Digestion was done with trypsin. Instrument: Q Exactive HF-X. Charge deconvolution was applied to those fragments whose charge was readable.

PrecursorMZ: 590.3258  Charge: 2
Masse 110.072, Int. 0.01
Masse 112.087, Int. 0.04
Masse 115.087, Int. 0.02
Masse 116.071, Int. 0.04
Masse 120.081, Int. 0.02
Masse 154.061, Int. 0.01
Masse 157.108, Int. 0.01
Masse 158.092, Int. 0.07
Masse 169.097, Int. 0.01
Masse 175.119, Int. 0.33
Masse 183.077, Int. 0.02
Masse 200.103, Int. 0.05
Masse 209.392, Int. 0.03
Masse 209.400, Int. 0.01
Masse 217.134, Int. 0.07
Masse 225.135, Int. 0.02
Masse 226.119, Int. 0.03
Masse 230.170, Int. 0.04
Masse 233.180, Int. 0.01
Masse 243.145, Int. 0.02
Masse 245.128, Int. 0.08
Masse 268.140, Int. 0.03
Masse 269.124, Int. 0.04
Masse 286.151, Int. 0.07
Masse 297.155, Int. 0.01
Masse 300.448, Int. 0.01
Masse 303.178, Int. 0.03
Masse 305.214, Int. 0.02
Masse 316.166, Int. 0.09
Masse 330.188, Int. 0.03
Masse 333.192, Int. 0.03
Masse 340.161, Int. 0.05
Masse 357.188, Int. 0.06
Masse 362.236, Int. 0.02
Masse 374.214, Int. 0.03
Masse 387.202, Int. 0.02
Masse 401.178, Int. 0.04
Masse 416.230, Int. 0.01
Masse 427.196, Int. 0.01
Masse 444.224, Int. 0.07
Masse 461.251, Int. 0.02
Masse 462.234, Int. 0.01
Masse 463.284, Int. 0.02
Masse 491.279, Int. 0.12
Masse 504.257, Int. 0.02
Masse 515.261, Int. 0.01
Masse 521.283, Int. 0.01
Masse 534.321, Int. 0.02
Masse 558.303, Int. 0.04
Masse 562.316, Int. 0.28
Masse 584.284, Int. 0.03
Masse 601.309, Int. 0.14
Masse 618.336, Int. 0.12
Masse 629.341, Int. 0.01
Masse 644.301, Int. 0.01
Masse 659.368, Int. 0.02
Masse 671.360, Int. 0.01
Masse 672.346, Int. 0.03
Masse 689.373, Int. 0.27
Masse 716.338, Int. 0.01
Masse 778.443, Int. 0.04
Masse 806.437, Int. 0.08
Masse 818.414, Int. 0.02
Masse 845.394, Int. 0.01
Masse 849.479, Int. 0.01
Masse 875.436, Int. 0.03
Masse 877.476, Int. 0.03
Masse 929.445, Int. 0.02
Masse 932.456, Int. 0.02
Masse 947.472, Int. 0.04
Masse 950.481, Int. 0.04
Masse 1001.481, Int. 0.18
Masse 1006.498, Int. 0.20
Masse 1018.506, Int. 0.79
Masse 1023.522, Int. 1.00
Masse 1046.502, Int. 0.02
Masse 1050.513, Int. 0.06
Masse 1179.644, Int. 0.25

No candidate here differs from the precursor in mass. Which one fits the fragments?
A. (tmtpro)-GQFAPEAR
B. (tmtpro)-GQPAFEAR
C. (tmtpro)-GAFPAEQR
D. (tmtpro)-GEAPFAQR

Answer: D

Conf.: 99%
Marked peaks:
imm(R-NH3)	112.087
imm(F)	120.081
y1-H2O	157.108
y1-NH3	158.092
y1	175.119
y2-NH3	286.151
y2	303.178
whole tag	305.214
APF internal	316.166
y3-NH3	357.188
b1	362.236
y3	374.214
APFA internal	387.202
PFAQ internal	444.224
a2	463.284
b2	491.279
y4-NH3	504.257
y4	521.283
a3	534.321
b3	562.316
y5-NH3	601.309
y5	618.336
b4	659.368
y6-NH3	672.346
y6	689.373
a5	778.443
b5	806.437
y7	818.414
a6	849.479
b6	877.476
precursor	1179.644